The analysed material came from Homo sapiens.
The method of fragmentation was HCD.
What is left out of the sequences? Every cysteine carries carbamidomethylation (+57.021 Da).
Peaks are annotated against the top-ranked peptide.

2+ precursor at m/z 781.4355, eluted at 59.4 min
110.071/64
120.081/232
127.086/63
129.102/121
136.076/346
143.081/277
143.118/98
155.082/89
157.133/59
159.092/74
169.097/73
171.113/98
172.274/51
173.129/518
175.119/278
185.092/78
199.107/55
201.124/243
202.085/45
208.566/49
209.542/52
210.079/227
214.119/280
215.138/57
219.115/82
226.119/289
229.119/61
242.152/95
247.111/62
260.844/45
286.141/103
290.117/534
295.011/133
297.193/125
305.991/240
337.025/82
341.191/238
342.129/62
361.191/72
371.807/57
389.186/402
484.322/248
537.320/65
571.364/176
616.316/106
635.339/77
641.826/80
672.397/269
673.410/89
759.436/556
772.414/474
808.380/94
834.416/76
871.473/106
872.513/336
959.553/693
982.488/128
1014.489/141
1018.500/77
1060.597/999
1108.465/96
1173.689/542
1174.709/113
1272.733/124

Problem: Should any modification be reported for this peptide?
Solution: Yes - oxidation on M3.

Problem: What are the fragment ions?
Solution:
175.119	y1 +R
484.322	y4 +PLV
571.364	y5 +S
672.397	y6 +T
759.436	y7 +S
872.513	y8 +L
959.553	y9 +S
1060.597	y10 +T
1173.689	y11 +L
1272.733	y12 +V
143.081	b2 +AA
290.117	b3 +M[Oxidation]
389.186	b4 +V
226.119	b3-CH4SO
361.191	a4
772.414	precursor-H2O^2+
173.129	internal-SL-CO
185.092	internal-SP
201.124	internal-SL
215.138	internal-LT
219.115	internal-M[Oxidation]V-CO
247.111	internal-M[Oxidation]V
286.141	internal-TSP

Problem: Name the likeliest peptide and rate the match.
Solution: AAM[Oxidation]VLTSLSTSPLVR
Estimated confidence: near certain
Other candidates: -